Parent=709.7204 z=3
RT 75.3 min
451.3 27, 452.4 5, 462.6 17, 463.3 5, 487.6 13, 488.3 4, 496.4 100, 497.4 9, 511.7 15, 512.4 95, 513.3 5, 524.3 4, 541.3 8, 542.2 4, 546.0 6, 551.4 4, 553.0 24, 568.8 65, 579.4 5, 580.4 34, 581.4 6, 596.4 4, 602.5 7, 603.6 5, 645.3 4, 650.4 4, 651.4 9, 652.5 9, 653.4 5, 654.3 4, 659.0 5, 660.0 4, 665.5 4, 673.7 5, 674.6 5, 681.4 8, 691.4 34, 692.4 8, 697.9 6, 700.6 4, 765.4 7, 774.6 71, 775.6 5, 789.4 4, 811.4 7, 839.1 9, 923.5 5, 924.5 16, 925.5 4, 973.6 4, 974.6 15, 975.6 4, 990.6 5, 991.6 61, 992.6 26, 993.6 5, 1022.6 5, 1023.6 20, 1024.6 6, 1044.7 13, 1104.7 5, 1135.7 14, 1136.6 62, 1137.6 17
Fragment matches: [(451.3, "y_1 +K(tmtpro)"), (580.4, "y_2 +E"), (651.4, "y_3 +A"), (765.4, "y_4 +N"), (991.6, "y_6 +PE"), (496.4, "y_6++"), (1104.7, "y_7 +L"), (553.0, "y_7++"), (602.5, "y_8++ +V"), (659.0, "y_9++ +I"), (811.4, "b_4"), (924.5, "b_5 +I"), (1023.6, "b_6 +V"), (512.4, "b_6++"), (1136.6, "b_7 +L"), (568.8, "b_7++"), (774.6, "b_11++"), (839.1, "b_12++ +E"), (973.6, "y_6-H2O"), (974.6, "y_6-NH3"), (452.4, "y_1 13C"), (581.4, "y_2 13C"), (925.5, "b_5 13C"), (975.6, "y_6-NH3 13C"), (992.6, "y_6 13C"), (1024.6, "b_6 13C"), (1137.6, "b_7 13C")]
Leading candidate: (tmtpro)-N(deam)DFEIVLPENAEK(tmtpro) - fairly high
PTMs: a TMTpro tag on the N-terminus, deamidation on N1 and a TMTpro tag on K13
Monoisotopic mass: 2126.1392 Da
Precursor mass error: +0.1 ppm
Backbone bonds with an ion: 8 of 12
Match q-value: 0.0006
Protein's organism: Homo sapiens
Stretches of unproven order: N1-E4, P8-E9

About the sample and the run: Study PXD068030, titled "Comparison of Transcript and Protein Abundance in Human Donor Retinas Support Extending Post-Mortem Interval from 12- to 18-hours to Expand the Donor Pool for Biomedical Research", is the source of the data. Sampled organism(s): Homo sapiens. The sample: material: retina (macular punch inferior to fovea); mixed in multiplex: post-mortem interval 12 h and 18 h, 7 donors; fraction: high pH fraction 21% acetonitrile. Cleavage enzyme: trypsin. Instrument and fragmentation method: Orbitrap Eclipse, CID. Fragment tolerance: 0.5 m/z.